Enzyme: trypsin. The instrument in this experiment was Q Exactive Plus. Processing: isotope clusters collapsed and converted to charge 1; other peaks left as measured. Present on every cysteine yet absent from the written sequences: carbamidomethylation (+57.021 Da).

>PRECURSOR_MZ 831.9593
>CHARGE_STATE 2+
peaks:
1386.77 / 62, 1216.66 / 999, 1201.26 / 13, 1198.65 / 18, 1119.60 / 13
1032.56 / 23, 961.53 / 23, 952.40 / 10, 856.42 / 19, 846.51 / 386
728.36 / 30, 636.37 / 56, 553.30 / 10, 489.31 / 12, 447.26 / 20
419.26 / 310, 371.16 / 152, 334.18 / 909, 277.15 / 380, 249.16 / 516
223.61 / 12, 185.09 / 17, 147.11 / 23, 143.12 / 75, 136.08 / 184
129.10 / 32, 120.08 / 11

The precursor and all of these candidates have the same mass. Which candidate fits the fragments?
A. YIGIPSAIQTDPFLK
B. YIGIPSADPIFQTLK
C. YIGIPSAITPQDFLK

The peptide is YIGIPSADPIFQTLK (B). The number of matched b and y ions is 9 for A, 12 for B and 9 for C.

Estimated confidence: 0.99
Fragment annotation: [(1216.66, "y11"), (334.18, "b3"), (249.16, "a2"), (846.51, "y7"), (277.15, "b2"), (419.26, "a4"), (136.08, "immonium Y"), (371.16, "internal PSAD"), (1386.77, "y13"), (636.37, "y5"), (129.10, "y1-H2O"), (961.53, "y8"), (1032.56, "y9"), (147.11, "y1"), (447.26, "b4"), (1198.65, "y11-H2O"), (185.09, "internal PS"), (1119.60, "y10"), (489.31, "y4"), (120.08, "immonium F")]